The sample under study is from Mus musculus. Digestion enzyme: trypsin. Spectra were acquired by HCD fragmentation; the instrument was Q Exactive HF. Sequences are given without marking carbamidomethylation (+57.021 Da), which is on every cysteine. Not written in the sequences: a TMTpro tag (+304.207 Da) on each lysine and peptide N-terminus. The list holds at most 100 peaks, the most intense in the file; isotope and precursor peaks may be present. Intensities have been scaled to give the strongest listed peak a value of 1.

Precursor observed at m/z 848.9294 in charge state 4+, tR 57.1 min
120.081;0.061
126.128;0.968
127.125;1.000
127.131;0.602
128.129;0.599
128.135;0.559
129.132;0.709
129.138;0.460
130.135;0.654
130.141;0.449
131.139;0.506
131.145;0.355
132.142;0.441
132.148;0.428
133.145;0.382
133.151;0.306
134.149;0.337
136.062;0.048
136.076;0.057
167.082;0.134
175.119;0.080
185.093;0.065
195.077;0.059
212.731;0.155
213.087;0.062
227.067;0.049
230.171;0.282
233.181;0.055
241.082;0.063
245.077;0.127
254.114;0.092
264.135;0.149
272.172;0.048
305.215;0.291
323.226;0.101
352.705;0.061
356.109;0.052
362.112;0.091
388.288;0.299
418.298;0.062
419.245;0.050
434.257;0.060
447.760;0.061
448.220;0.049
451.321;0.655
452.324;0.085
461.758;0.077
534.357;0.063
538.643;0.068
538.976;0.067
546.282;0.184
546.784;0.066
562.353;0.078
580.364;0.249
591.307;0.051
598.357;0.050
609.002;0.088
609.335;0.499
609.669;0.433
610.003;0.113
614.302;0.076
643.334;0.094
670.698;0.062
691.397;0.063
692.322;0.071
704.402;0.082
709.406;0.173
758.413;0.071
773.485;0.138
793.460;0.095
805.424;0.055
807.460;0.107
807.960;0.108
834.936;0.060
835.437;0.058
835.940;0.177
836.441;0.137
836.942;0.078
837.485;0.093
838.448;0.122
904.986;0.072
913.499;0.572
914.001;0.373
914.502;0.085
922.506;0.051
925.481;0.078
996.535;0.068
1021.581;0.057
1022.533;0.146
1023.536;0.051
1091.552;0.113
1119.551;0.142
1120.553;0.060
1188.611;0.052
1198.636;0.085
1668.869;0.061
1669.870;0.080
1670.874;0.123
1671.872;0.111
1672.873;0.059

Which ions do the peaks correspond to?
451.321  y1+ +K
580.364  y2+ +E
709.406  y3+ +E
838.448  y4+ +E
925.481  y5+ +S
1022.533  y6+ +P
692.322  y9++ +PPS[+79.9663]
704.402  b3+ +RNE
352.705  b3++
922.506  b5+ +AF
461.758  b5++
1021.581  b6+ +V
591.307  b7++ +C
807.460  b8++ +K
538.643  b8+++
913.499  b10++ +PD
609.335  b10+++
670.698  b12+++ +PS
562.353  y2-H2O+
691.397  y3-H2O+
1091.552  y7-H3PO4+
546.282  y7-H3PO4++
1188.611  y8-H3PO4+
643.334  y9-H3PO4++
758.413  b4-NH3+
904.986  b10-NH3++
996.535  b12-H2O++
167.082  int. PS-H2O
185.093  int. PS
213.087  int. PD
362.112  int. PPS[+79.9663]
805.424  int. CKPD
120.081  immonium F
305.215  cleaved tag
126.128  reporter ion
127.125  reporter ion
127.131  reporter ion
128.129  reporter ion
128.135  reporter ion
129.132  reporter ion
129.138  reporter ion
130.135  reporter ion
130.141  reporter ion
131.139  reporter ion
131.145  reporter ion
132.142  reporter ion
132.148  reporter ion
133.145  reporter ion
133.151  reporter ion
134.149  reporter ion
452.324  y1+ iso1
538.976  b8+++ iso1
546.784  y7-H3PO4++ iso1
609.669  b10+++ iso1
610.003  b10+++ iso2
807.960  b8++ iso1
914.001  b10++ iso1
914.502  b10++ iso2
1023.536  y6+ iso1

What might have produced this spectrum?
RNEAFVCKPDPSPPS[+79.9663]PSEEEK
Posterior probability: 98%

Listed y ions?
y1, y2, y3, y4, y5, y6 and y9.